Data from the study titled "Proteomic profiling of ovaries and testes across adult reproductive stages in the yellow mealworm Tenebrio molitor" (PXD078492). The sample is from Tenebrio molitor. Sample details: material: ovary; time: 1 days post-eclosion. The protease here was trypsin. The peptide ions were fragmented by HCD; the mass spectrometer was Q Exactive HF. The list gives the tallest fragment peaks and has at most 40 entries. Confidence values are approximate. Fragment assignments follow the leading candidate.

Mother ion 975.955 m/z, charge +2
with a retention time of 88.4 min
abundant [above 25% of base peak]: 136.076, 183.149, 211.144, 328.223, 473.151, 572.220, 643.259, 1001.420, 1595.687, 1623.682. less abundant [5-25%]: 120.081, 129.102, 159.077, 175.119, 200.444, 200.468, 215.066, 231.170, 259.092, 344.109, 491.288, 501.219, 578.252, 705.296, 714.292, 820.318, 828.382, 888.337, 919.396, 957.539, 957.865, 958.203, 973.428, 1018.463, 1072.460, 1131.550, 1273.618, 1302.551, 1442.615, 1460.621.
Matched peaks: 231.170 = y2 +LV | 328.223 = y3 +P | 491.288 = y4 +Y | 888.337 = b7 | 1001.420 = b8 +I | 501.219 = b8^2+ | 1072.460 = b9 +A | 1302.551 = b11 +TE | 1460.621 = b13 +AS | 1623.682 = b14 +Y | 578.252 = b10-H2O^2+ | 643.259 = b11-NH3^2+ | 1442.615 = b13-H2O | 973.428 = a8 | 1595.687 = a14 | 136.076 = Imm-Y
Peptide: (cam)-NRDNNC(cam)GIATEASYPLV
Match confidence: 30%
Next best: NRD(cam)NNC(cam)GIATEASYPLV - 5%; anything else - 65%
Observed mass: 1949.895 Da